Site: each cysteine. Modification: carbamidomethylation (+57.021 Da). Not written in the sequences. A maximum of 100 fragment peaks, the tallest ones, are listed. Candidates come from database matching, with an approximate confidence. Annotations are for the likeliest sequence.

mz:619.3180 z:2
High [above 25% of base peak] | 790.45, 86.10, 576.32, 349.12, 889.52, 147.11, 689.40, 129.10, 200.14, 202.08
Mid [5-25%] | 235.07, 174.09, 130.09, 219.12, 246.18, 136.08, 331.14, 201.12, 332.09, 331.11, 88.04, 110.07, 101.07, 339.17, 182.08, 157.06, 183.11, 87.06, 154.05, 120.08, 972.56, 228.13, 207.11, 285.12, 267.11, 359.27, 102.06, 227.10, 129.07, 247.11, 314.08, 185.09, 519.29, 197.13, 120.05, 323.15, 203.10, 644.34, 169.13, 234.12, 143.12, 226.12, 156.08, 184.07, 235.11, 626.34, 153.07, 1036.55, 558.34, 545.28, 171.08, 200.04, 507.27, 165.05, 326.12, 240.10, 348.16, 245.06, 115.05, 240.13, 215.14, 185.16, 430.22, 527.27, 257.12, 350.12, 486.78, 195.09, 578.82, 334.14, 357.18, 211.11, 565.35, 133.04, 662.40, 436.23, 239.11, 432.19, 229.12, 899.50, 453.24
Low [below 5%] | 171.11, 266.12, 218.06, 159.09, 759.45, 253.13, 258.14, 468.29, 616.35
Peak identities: y1 +K 147.11; y2 +V 246.18; y3 +L 359.27; y4 +C 519.29; y5 +G 576.32; y6 +L 689.40; y7 +T 790.45; y8 +V 889.52; y9 +M(ox) 1036.55; b2 +NS 202.08; b3 +M(ox) 349.12; y1-18 129.10; y1-17 130.09; y9-64 972.56; b2-18 184.07; b3-64 285.12; b3-18 331.11; b3-17 332.09; a1 87.06; a2 174.09; int(LG-28) 143.12; int(LG) 171.11; int(VT-18) 183.11; int(TL-18) 197.13; int(VT) 201.12; int(TL) 215.14; int(GC) 218.06; int(M(ox)V-28) 219.12; int(SM(ox)) 235.07; int(M(ox)V) 247.11; int(LGC) 331.14; int(SM(ox)V) 334.14; int(GCLV) 430.22; int(TLGC) 432.19; imm(L/I) 86.10; imm(C(cam)) 133.04
Interpretation: NSM(ox)VTLGCLVK
Confidence: 0.99
Modified residues: oxidation on M3
Theoretical neutral mass: 1236.6206 Da
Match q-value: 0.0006
Measured neutral mass: 1236.621 Da
Termini: one end was not made by the enzyme

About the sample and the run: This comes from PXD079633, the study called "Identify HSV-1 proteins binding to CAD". Origin (species): Homo sapiens. Anti-Flag or IgG agarose pull-down from HSV-1-infected HEK293T expressing Flag-CAD; on-bead DTT/IAA reduction-alkylation, trypsin digestion, C18 desalting; C18 PepMap nanoLC, Q Exactive positive mode, top-14 DDA; Proteome Discoverer SEQUEST with Minora label-free quantification. The sample: strain: HEK293T; material: cell lysate; genotype: overexpression of Flag-tagged CAD; treatment: HSV-1 infection. Protein digestion was performed with trypsin. The fragmentation method was HCD, and the measurements were made on Q Exactive.